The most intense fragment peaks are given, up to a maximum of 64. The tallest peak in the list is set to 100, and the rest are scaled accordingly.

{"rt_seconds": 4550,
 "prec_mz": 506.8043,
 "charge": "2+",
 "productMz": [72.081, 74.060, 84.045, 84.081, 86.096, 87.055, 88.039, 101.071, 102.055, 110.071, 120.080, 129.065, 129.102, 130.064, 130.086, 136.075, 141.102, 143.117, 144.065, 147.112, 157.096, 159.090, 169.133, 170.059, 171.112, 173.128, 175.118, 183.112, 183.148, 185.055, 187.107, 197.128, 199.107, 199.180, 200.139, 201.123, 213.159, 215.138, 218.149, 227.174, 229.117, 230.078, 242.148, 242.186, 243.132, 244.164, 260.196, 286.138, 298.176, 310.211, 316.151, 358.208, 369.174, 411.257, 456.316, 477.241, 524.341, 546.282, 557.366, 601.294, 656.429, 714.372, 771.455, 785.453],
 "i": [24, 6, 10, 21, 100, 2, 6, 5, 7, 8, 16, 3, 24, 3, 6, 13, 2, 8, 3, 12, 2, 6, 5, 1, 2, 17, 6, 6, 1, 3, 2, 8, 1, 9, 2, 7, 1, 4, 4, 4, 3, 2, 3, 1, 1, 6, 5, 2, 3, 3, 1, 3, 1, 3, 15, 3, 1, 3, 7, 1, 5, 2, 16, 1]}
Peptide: AGIDVTPVLK (prob. 99%)
Modifications: none; Backbone bonds with an ion: 7 of 9; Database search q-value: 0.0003; Observed mass: 1011.594 Da
Marked peaks: imm(V) (72.08), imm(T) (74.06), imm(K-NH3) (84.08), imm(L/I) (86.10), imm(D) (88.04), a2 (101.07), b2 (129.07), y1-H2O (129.10), y1-NH3 (130.09), internal GI-CO (143.12), y1 (147.11), internal PV-CO (169.13), internal GI (171.11), internal VT-CO (173.13), internal VT-H2O (183.11), internal PV (197.13), internal TP (199.11), internal VT (201.12), internal VL (213.16), internal ID (229.12), b3 (242.15), y2-H2O (242.19), y2 (260.20), internal GID (286.14), internal VTP (298.18), internal PVL (310.21), internal DVT (316.15), internal TPVL (411.26), y4 (456.32), y5 (557.37), y6 (656.43), y7 (771.46)

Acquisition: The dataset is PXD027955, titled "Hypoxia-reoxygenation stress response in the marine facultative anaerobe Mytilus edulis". Sample origin: Mytilus edulis. Recorded for this sample: material: digestive gland mitochondria; extract: phosphoprotein enrichment; treatment: normoxic control. The peptides result from digestion with trypsin. Instrument for these spectra: Q Exactive.